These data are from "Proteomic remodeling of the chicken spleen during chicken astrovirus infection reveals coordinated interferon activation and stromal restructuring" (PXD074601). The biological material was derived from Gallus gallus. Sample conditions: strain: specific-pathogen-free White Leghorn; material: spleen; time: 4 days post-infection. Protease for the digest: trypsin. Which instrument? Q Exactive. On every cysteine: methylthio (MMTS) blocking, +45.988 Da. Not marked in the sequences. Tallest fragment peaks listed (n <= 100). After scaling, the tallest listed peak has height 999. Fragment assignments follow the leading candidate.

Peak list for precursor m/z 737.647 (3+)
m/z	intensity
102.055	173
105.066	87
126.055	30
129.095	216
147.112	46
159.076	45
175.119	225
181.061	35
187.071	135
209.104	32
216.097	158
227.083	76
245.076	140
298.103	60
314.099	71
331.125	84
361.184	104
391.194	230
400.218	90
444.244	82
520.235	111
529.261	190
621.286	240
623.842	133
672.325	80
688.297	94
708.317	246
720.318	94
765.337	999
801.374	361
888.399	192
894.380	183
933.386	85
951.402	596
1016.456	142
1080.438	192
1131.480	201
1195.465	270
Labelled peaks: 175.119 [y1 +R], 391.194 [y3 +SE], 520.235 [y4 +E], 621.286 [y5 +T], 708.317 [y6 +S], 765.337 [y7 +G], 894.380 [y8 +E], 951.402 [y9 +G], 1080.438 [y10 +E], 1195.465 [y11 +D], 400.218 [b4], 529.261 [b5 +E], 801.374 [b8 +GSQ], 888.399 [b9 +S], 1016.456 [b10 +Q], 1131.480 [b11 +D], 933.386 [y9-H2O], 159.076 [int. EG-CO], 187.071 [int. EG], 216.097 [int. SQ], 245.076 [int. DE], 331.125 [int. SQD], 102.055 [imm. E]
Assignment: KGDVEGSQSQDEGEGSTESER
Certainty: very high, 99%
Modified residues: none
Formula: C84H135N27O43
Matched intensity: 81%
Protein match: Structural maintenance of chromosomes protein (SMC3, Q8AWB8)
Position in protein: 1059-1079
Protein's organism: Gallus gallus
Order not shown by the fragments: K1-V4, G6-Q8, S19-E20